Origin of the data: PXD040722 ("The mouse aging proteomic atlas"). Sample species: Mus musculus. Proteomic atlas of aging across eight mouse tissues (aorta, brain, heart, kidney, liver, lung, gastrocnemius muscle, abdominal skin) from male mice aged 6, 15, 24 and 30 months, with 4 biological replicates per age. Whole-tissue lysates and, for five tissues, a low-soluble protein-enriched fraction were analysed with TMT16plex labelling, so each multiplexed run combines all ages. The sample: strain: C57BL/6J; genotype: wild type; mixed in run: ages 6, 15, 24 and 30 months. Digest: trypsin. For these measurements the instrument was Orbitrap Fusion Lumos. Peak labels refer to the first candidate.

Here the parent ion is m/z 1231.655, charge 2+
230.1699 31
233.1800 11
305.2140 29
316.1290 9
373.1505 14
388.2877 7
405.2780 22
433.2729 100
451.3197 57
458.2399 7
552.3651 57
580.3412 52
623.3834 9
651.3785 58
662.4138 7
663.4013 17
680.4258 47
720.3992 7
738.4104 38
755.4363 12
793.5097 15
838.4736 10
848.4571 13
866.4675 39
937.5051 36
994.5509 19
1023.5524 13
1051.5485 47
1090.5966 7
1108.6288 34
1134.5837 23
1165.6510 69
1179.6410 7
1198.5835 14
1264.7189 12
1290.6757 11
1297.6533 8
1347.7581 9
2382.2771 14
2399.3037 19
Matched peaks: 433.2729 [b1] | 1165.6510 [y7] | 651.3785 [b3] | 451.3197 [y1] | 552.3651 [y2] | 580.3412 [b2] | 680.4258 [y3] | 1051.5485 [b7] | 866.4675 [b5] | 738.4104 [b4] | 937.5051 [b6] | 1108.6288 [y6] | 305.2140 [intact tag] | 1134.5837 [b8-CH4SO] | 405.2780 [a1] | 994.5509 [y5-NH3] | 663.4013 [y3-NH3] | 793.5097 [y4] | 1198.5835 [b8] | 373.1505 [GPW[Dioxidation] internal] | 848.4571 [b5-H2O] | 1023.5524 [a7] | 1264.7189 [y8] | 1290.6757 [b10-CH4SO] | 838.4736 [a5] | 623.3834 [a3] | 316.1290 [PW[Dioxidation] internal] | 1347.7581 [y9-CH4SO] | 1297.6533 [b9] | 662.4138 [y3-H2O] | 720.3992 [b4-H2O]
Best candidate: [TMTpro]-QFASQANM[Oxidation]VGPW[Dioxidation]IQTK[TMTpro] (90%)
PTMs: a TMTpro tag on the N-terminus, oxidation on M8, dioxidation on W12 and a TMTpro tag on K16
Molecular formula: C97[13C]14H174N24[15N]4O32S
Monoisotopic mass: 2461.2921 Da
Matched intensity: 89%
Bonds covered: 14 of 15
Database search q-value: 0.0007
Residues the ladder does not order: P11-W12